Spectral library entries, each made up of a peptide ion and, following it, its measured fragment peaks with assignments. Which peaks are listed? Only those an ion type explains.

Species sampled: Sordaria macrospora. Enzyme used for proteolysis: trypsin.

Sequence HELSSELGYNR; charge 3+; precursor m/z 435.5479
mz: 509.247, int: 10000 = y4
mz: 683.299, int: 3308 = b6
mz: 622.331, int: 2700 = y5
mz: 665.290, int: 2106 = b6-H2O
mz: 267.109, int: 1986 = b2
mz: 452.226, int: 1539 = y3
mz: 536.248, int: 1422 = b5-H2O
mz: 449.215, int: 990 = b4-H2O
mz: 289.162, int: 929 = y2
mz: 362.182, int: 854 = b3-H2O
mz: 110.072, int: 823 = imm. H
mz: 467.224, int: 820 = b4
mz: 380.194, int: 776 = b3
mz: 175.119, int: 713 = y1
mz: 272.135, int: 675 = y2-NH3
mz: 193.098, int: 645 = internal GY-CO
mz: 136.076, int: 628 = imm. Y
mz: 554.258, int: 598 = b5
mz: 655.304, int: 572 = a6
mz: 492.221, int: 476 = y4-NH3
mz: 199.072, int: 409 = internal SE-H2O
mz: 239.114, int: 309 = a2
mz: 249.098, int: 300 = b2-H2O
mz: 733.366, int: 292 = y6-H2O
mz: 221.094, int: 207 = internal GY
mz: 311.669, int: 179 = y5²⁺
mz: 158.093, int: 163 = y1-NH3
mz: 217.082, int: 150 = internal SE
ID confidence: very high

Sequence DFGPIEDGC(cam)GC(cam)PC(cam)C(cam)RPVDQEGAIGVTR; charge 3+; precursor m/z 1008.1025
mz: 2248.965, int: 10000 = y20
mz: 1814.860, int: 8159 = y16
mz: 2031.908, int: 4887 = y18
mz: 930.498, int: 4534 = y9
mz: 2191.928, int: 2630 = y19
mz: 2606.123, int: 2436 = y23
mz: 235.107, int: 1588 = a2
mz: 1241.645, int: 1479 = y12
mz: 1974.891, int: 1096 = y17
mz: 673.398, int: 1076 = y7
mz: 455.212, int: 802 = internal PIED
mz: 502.266, int: 731 = a5
mz: 530.264, int: 698 = b5
mz: 512.237, int: 685 = internal PIEDG
mz: 417.176, int: 678 = b4
mz: 268.166, int: 602 = internal GPI
mz: 263.103, int: 592 = b2
mz: 1557.771, int: 506 = y14
mz: 340.187, int: 499 = internal PIE
mz: 2230.935, int: 483 = y20-H2O
mz: 659.301, int: 480 = b6
mz: 320.123, int: 471 = b3
ID confidence: very high

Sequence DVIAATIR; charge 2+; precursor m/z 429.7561
mz: 86.097, int: 10000 = imm. L/I
mz: 187.108, int: 7051 = a2
mz: 531.325, int: 5801 = y5
mz: 644.410, int: 3916 = y6
mz: 215.103, int: 3174 = b2
mz: 72.081, int: 2961 = imm. V
mz: 460.288, int: 2805 = y4
mz: 175.119, int: 1174 = y1
mz: 157.133, int: 843 = internal IA-CO
mz: 185.129, int: 688 = internal IA
mz: 328.186, int: 592 = b3
mz: 88.040, int: 320 = a1
mz: 389.250, int: 316 = y3
ID confidence: very high